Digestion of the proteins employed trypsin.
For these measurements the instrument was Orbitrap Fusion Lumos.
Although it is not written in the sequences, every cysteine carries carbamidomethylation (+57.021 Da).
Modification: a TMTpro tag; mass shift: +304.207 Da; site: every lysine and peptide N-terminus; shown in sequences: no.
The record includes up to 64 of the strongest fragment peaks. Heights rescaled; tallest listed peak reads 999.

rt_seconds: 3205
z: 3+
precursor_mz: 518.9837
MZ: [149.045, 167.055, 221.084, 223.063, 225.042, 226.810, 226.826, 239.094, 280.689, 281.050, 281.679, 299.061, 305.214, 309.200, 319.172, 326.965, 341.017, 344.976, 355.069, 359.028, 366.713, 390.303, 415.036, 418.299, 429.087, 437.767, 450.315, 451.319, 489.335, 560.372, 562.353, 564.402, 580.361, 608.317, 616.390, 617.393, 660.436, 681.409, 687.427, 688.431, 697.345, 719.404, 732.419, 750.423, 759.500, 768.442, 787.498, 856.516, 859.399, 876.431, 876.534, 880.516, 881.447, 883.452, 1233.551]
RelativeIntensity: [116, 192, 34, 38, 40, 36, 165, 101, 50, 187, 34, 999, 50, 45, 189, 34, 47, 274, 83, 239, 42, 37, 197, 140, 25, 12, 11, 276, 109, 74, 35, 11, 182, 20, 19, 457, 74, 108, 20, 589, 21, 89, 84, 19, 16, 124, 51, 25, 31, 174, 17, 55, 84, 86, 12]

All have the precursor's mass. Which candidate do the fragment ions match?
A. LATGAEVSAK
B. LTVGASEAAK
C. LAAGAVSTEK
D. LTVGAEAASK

C, i.e. LAAGAVSTEK.

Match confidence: very strong
Explained peaks: y2-H2O++ (281.679); tag ion (305.214); a1 (390.303); b1 (418.299); y1 (451.319); b2 (489.335); b3 (560.372); y2-H2O (562.353); y2 (580.361); b4 (617.393); a5 (660.436); y3 (681.409); b5 (688.431); y4-H2O (750.423); a6 (759.500); y4 (768.442); b6 (787.498); b7-H2O (856.516)